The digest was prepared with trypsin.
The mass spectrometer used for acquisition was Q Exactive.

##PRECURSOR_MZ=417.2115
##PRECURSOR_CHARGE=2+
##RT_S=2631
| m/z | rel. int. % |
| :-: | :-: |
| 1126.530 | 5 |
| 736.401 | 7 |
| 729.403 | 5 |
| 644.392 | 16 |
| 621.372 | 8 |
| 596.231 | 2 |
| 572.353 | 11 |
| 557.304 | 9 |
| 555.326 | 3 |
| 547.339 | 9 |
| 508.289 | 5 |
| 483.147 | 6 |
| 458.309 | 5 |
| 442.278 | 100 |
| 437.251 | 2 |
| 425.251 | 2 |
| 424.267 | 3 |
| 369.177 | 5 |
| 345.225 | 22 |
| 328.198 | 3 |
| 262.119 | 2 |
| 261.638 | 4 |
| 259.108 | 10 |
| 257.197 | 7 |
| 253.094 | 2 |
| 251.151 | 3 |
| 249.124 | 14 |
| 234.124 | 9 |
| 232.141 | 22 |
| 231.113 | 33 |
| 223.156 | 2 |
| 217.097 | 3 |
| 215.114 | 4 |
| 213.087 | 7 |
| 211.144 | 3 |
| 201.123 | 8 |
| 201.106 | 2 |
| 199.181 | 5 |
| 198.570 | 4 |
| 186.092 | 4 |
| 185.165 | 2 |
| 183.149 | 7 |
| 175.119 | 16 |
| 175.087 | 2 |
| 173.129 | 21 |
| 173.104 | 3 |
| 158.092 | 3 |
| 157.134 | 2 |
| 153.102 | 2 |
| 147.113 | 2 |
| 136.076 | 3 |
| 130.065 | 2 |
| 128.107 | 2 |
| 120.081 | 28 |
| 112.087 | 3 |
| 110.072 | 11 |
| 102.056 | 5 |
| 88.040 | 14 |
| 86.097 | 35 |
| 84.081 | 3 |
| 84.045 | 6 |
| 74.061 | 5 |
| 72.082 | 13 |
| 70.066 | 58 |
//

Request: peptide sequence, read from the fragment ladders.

For the precursor at m/z 417.2115 in charge state 2+, the neutral mass is 832.408 Da.

In the y series, reading runs from the C-terminus and begins at water plus a proton (19.018):
y1 175.119: +156.101 = R
y2 232.141: +57.022 = G
y3 345.225: +113.084 = L/I
y4 442.278: +97.053 = P
y5 557.304: +115.026 = D
Interval from the last y ion to the full peptide (MH+): 276.11 = tentatively E + F, order unknown

So far the sequence reads [276.11]DPLGR, with masses in place of the unread parts. Read L as L or I.

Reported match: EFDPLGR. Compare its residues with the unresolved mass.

276.11 = EF (calculated 276.111)
Total: 832.408 Da calculated, 832.408 Da from the precursor.

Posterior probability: 99%
Peak labels: Imm-P = 70.066 | Imm-E-18 = 84.045 | Imm-L/I = 86.097 | Imm-D = 88.040 | a1 = 102.056 | Imm-R-17 = 112.087 | Imm-F = 120.081 | y1-17 = 158.092 | y1 = 175.119 | PL-28 internal = 183.149 | PL internal = 211.144 | DP internal = 213.087 | y2-17 = 215.114 | y2 = 232.141 | a2 = 249.124 | b2-18 = 259.108 | y3-17 = 328.198 | y3 = 345.225 | y4-18 = 424.267 | y4-17 = 425.251 | y4 = 442.278 | y5 = 557.304